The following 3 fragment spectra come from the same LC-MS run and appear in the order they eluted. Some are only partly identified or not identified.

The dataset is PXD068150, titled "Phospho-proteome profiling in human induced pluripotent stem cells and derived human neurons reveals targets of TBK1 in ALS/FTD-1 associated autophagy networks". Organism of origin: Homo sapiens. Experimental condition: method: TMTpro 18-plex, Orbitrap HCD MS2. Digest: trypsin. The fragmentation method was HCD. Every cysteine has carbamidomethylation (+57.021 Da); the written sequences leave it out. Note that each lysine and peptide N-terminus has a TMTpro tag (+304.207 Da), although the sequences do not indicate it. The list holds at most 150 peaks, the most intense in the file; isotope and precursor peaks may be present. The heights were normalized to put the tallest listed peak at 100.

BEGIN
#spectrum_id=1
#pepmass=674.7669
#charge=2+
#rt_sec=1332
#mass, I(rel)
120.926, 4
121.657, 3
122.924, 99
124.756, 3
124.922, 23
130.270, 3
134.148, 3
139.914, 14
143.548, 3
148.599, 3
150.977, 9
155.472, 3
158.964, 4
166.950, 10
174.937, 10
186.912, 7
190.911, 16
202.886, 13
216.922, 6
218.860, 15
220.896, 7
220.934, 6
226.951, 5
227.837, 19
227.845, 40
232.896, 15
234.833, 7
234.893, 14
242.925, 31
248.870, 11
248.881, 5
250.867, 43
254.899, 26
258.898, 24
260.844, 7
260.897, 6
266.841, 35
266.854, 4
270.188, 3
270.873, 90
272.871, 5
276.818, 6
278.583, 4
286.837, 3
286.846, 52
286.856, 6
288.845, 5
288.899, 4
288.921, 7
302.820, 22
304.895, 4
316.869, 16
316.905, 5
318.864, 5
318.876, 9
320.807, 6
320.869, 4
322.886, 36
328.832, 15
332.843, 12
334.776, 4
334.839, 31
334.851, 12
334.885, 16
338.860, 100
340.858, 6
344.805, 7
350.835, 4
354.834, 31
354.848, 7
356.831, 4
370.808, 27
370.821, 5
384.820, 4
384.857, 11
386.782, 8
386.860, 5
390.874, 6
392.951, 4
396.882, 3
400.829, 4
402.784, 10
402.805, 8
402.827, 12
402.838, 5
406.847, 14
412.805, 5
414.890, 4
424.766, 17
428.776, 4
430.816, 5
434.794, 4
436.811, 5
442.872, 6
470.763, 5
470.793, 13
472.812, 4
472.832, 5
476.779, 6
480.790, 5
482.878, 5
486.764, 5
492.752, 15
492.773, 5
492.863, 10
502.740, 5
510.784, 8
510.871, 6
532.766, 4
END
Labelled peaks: none
Likeliest peptide: no confident match

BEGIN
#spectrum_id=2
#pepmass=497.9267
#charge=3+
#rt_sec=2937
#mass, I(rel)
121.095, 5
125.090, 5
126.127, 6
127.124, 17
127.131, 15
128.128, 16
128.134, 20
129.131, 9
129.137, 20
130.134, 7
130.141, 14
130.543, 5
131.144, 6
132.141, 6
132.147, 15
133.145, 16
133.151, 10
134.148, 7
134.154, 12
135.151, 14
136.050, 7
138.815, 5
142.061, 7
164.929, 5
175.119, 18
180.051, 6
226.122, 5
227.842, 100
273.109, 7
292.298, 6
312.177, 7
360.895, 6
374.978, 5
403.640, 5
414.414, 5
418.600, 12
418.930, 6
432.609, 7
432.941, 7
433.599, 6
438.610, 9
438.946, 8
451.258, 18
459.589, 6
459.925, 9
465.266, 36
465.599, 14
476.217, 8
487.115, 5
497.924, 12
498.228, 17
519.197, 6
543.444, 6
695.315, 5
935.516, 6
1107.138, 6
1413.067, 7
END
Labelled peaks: none
Likeliest peptide: unidentified

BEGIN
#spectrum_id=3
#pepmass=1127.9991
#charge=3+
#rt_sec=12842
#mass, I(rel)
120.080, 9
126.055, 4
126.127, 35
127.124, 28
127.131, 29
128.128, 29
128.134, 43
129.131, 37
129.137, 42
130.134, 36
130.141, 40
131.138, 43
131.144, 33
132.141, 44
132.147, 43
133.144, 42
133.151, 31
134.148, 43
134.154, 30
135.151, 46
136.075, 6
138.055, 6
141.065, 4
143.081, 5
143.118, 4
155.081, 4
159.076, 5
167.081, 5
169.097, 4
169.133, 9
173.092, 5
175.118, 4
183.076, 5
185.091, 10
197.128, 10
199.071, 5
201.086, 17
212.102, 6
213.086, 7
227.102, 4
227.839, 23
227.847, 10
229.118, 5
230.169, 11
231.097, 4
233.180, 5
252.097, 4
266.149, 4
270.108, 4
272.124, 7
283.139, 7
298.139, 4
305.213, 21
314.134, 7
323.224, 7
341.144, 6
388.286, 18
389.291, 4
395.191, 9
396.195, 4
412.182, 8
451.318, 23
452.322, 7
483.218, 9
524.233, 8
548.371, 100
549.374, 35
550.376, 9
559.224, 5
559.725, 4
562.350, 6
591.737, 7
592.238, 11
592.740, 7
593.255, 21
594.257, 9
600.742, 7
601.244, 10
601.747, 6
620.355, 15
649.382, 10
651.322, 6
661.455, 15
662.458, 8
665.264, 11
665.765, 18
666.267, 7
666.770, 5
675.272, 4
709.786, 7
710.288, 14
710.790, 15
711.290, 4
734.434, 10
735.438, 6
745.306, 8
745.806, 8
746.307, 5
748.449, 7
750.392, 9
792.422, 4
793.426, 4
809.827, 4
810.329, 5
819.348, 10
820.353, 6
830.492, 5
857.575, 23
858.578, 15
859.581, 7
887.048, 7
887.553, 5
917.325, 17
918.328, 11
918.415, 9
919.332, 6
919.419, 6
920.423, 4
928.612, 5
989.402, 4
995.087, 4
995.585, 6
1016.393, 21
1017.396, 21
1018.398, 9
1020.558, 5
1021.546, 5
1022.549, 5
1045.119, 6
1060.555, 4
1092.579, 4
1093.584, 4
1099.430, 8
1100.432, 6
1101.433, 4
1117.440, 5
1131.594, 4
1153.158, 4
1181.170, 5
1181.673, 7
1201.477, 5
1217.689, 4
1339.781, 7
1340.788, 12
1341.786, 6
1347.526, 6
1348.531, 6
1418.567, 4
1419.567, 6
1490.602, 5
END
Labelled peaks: none
Likeliest peptide: no peptide assigned